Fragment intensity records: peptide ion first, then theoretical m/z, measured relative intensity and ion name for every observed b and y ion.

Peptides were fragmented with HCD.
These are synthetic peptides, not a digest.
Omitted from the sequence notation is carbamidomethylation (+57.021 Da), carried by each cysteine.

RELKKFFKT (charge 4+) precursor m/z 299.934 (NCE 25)
120.066   12 <y1>
198.118   1 <y3^2+>
248.160   11 <y2>
271.652   4 <y4^2+>
286.151   100 <b2>
304.529   42 <y7^3+>
328.216   15 <b5^2+>
335.700   7 <y5^2+>
359.890   16 <b8^3+>
395.229   11 <y3>
399.235   12 <b3>
399.747   23 <y6^2+>
401.750   8 <b6^2+>
456.289   3 <y7^2+>
475.285   9 <b7^2+>
527.330   18 <b4>
542.297   10 <y4>
655.425   3 <b5>
670.392   6 <y5>

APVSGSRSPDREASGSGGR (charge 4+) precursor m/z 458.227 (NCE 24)
169.097   8 <b2>
268.166   1 <b3>
438.718   2 <y9^2+>
492.570   8 <y15^3+>
521.580   70 <y16^3+>
554.603   100 <y17^3+>
586.954   43 <y18^3+>

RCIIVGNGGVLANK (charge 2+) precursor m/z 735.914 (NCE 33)
147.113   33 <y1>
261.156   60 <y2>
332.193   44 <y3>
407.224   4 <b7^2+>
430.223   6 <b3>
435.734   22 <b8^2+>
445.277   33 <y4>
464.245   19 <b9^2+>
513.779   14 <b10^2+>
543.307   14 <b4>
642.376   27 <b5>
658.388   7 <y7>
699.397   5 <b6>
813.440   14 <b7>
829.453   8 <y9>
870.461   5 <b8>
927.483   71 <b9>
1026.551   100 <b10>
1041.605   4 <y11>
1139.635   49 <b11>
1210.672   41 <b12>
1324.715   20 <b13>

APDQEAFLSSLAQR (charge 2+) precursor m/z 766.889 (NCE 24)
169.097   13 <b2>
175.119   14 <y1>
284.124   12 <b3>
303.178   8 <y2>
374.215   23 <y3>
412.183   22 <b4>
487.299   15 <y4>
541.225   53 <b5>
574.331   26 <y5>
612.262   30 <b6>
625.330   5 <y11^2+>
661.363   96 <y6>
731.370   100 <y13^2+>
759.331   25 <b7>
774.447   77 <y7>
872.415   27 <b8>
921.515   96 <y8>
959.447   7 <b9>
992.552   93 <y9>
1121.595   45 <y10>
1159.563   8 <b11>
1249.654   21 <y11>
1364.680   34 <y12>